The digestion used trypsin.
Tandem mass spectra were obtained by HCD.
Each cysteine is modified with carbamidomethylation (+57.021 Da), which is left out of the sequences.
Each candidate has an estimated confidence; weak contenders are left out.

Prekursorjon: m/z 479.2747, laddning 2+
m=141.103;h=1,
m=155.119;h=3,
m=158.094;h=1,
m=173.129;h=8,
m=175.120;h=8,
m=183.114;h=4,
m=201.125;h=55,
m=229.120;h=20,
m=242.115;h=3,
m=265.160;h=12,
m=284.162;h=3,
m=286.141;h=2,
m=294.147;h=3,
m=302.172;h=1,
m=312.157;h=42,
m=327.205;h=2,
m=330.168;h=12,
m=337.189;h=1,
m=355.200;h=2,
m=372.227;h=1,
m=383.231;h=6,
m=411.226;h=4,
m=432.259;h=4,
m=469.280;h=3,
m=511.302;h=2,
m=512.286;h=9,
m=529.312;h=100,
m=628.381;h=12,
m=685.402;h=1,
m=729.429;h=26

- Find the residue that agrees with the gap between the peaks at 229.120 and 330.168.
  Measured gap 101.048 versus residue mass 101.048: a match to threonine (T).

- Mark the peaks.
  158.094: y1-NH3 | 175.120: y1 | 201.125: a2 | 229.120: b2 | 242.115: PGS internal | 265.160: y5++ | 302.172: a3 | 312.157: b3-H2O | 330.168: b3 | 355.200: TVPG internal | 411.226: b4-H2O | 432.259: y4 | 511.302: y5-H2O | 512.286: y5-NH3 | 529.312: y5 | 628.381: y6 | 729.429: y7

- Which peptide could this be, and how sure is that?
  N(+0.98)LTVPGSLR, near certain